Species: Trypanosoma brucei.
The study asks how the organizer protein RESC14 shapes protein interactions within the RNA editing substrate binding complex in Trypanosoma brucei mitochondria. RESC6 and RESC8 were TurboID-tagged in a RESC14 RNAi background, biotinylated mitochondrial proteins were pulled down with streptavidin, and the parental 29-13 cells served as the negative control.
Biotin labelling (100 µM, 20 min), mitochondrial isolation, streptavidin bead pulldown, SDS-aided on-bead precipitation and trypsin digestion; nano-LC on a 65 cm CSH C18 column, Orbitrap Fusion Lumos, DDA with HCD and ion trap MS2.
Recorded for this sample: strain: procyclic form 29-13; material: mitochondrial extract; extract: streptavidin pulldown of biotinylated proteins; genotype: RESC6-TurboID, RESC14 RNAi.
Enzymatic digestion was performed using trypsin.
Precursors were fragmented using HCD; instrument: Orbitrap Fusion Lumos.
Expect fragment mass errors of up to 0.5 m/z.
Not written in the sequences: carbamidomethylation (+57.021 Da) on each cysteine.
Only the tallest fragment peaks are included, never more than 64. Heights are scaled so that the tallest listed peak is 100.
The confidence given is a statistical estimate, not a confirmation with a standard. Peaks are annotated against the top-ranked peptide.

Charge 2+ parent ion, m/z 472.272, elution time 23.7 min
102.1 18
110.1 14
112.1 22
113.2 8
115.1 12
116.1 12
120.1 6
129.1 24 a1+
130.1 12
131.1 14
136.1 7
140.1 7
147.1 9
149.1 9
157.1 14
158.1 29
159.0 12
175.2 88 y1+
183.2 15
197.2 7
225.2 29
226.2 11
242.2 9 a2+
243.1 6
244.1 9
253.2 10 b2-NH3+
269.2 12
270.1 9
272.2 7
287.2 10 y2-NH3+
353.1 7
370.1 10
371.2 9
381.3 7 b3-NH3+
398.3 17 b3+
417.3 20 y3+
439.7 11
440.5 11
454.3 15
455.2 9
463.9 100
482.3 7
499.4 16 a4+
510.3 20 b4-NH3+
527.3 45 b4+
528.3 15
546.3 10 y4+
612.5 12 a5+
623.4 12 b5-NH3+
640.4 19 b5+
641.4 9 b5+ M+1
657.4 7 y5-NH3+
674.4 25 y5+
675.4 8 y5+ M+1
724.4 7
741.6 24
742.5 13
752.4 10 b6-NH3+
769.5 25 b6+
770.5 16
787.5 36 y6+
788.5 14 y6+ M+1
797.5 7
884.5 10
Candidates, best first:
#1 RIQELER: 0.90
Calculated mass: 942.5247 Da | Intensity explained: 44% | Bond coverage: 6 of 6 | Observed mass: 942.529 Da | Order taken from the database: none